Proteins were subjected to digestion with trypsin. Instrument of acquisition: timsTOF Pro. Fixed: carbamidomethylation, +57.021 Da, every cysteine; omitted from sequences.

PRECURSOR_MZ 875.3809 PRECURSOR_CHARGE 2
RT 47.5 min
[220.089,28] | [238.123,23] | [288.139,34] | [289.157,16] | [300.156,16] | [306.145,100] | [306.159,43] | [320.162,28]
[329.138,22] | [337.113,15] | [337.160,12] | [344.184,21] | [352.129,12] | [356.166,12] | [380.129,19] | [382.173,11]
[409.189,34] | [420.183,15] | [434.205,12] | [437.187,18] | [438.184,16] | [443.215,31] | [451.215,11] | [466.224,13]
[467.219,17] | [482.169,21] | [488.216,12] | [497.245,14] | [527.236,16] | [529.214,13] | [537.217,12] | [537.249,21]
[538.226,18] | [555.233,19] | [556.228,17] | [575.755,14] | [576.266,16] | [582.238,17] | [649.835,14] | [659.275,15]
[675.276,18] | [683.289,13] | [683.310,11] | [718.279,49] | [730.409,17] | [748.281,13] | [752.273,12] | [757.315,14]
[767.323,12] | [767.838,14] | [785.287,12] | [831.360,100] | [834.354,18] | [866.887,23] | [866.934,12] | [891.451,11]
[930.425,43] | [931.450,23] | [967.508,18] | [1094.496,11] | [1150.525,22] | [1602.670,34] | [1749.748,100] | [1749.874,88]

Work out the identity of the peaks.
306.159 = y2 +MR, 443.215 = y3 +H, 718.279 = y5 +CD, 831.360 = y6 +I, 930.425 = y7 +V, 1150.525 = y9 +GY, 575.755 = y9++, 1602.670 = y13, 306.145 = b3 +FAS, 437.187 = b4 +M, 757.315 = y12-H2O++, 288.139 = b3-H2O, 582.238 = b5-H2O, 409.189 = a4, 1749.748 = precursor, 320.162 = int. GYV, 488.216 = int. VICD

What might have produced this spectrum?
#1 FASMYGYVICDHMR (99%)

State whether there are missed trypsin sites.
No site was missed.

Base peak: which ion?
The peak at m/z 306.145 comes from b3, that is, the first 3 residues (FAS), charge 1+.

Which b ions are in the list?
b3 and b4.